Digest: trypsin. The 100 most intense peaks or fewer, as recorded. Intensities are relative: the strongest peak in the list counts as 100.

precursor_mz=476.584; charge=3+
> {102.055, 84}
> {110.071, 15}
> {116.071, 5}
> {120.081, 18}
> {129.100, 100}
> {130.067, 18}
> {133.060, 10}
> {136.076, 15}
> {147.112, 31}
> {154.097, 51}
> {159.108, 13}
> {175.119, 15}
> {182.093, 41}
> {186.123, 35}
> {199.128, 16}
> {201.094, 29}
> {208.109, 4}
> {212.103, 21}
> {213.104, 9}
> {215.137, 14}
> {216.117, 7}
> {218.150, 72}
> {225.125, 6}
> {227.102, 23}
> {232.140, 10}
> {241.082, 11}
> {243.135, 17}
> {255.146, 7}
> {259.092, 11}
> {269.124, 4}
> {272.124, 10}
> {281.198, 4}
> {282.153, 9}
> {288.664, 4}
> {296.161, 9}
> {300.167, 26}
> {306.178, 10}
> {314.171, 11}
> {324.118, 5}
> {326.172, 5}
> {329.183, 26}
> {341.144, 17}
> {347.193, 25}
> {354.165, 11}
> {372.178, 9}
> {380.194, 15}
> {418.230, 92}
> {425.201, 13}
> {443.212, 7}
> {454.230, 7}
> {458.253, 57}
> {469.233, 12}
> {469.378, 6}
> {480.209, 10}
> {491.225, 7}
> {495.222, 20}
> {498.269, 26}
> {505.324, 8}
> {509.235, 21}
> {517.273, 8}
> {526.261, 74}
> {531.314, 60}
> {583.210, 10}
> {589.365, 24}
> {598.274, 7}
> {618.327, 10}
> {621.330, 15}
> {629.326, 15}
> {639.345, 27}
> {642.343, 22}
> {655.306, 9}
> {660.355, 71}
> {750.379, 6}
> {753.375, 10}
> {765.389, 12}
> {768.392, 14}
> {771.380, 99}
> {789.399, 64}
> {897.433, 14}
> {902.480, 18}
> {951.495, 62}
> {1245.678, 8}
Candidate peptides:
* GKNPEIEEIAEAK 99%
Modified residues: none | Formula: C61H102N16O23 | Theoretical neutral mass: 1426.7304 Da | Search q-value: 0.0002 | Neutral mass: 1426.730 Da | Order not fixed by the main ion series: G1-K2, P4-E5
Annotated peaks: 771.380 y7-H2O; 418.230 y4; 102.055 imm(E); 526.261 b5; 218.150 y2; 660.355 y6; 789.399 y7; 531.314 y5; 186.123 b2; 147.112 y1; 639.345 b6; 498.269 a5; 300.167 b3; 329.183 y3-H2O; 347.193 y3; 227.102 internal-PE; 642.343 y6-H2O; 509.235 b5-NH3; 212.103 internal-NP; 902.480 y8; 341.144 internal-NPE; 243.135 internal-EI; 380.194 b4-NH3; 621.330 b6-H2O; 215.137 internal-EI-CO; 768.392 b7; 897.433 b8; 354.165 internal-EIE-H2O; 314.171 internal-EIA; 259.092 internal-EE; 241.082 internal-EE-H2O; 272.124 internal-AEA; 296.161 internal-EIA-H2O; 372.178 internal-EIE; 282.153 b3-H2O; 443.212 internal-EEIA; 598.274 internal-PEIEE; 454.230 internal-NPEI; 750.379 b7-H2O; 225.125 internal-EI-H2O